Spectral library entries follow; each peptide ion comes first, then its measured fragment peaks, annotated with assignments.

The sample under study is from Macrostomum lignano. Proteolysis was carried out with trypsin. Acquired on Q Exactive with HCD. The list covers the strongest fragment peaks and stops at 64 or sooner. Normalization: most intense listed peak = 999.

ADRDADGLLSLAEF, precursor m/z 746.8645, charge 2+
101.07 76
102.06 180 E immonium
110.07 164
120.08 844 F immonium
129.10 261
136.08 295
143.12 81 GL-CO internal
155.08 104
155.12 62
157.13 117 LA-CO internal
159.09 206
166.09 530 y1
169.10 64
171.11 92 GL internal
173.09 324 AE-CO internal
173.13 210 LS-CO internal
175.12 86
183.11 208 LS-H2O internal
183.15 86
185.13 241 LA internal
185.16 62
197.13 69
201.09 669 AE internal
201.12 343 LS internal
213.16 61
221.13 93
228.13 93
231.11 325
242.15 128
249.12 71
272.16 140 SLA internal
277.12 999 y2-H2O
280.13 69
284.20 106 GLL internal
295.13 69 y2
296.20 101
327.24 75
355.23 204
375.20 67
393.69 221
407.69 112 b8 2+
440.32 88
458.20 89 b4
464.23 64 b9 2+
498.74 198 b10-H2O 2+
507.75 122 b10 2+
541.28 62
541.79 67
644.26 421 b6
701.28 228 b7
749.67 66
786.37 139 a8
814.37 525 b8
883.39 130
899.46 156 a9
907.50 67
927.45 223 b9
986.49 78 a10
996.48 593 b10-H2O
1014.48 391 b10
1099.57 196 a11
1127.57 144 b11
1170.61 151 a12
1198.61 156 b12
Probability: 0.99

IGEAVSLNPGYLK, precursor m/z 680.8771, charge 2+
101.07 227
102.06 195 E immonium
104.05 124
110.07 318
115.09 128
120.08 703
127.09 153
129.10 479 y1-H2O
130.09 101 y1-NH3
136.08 436 Y immonium
143.12 384 a2
147.11 181 y1
155.08 326
156.08 148
159.09 269
171.11 510 b2
173.09 91
173.13 164
175.12 206
179.05 193
187.07 202
197.13 124
201.09 204
201.12 131
211.14 107
211.32 299
211.33 99
213.09 103
217.13 999
223.11 96
226.12 116
243.11 191
244.17 121
245.13 341
251.15 161
258.11 531
266.08 843
268.17 321
274.16 122
300.16 233 b3
302.15 254
314.15 125
318.15 195
320.16 171
325.19 96
332.16 333
357.18 101
364.23 129
369.23 159
371.19 152 b4
387.24 432
389.18 141
413.15 124
415.23 96
439.23 95
474.27 102
484.25 91
492.19 145
502.27 103
510.20 781
567.22 242
577.33 660 y5
691.38 140 y6
891.49 272 y8
Probability: 0.99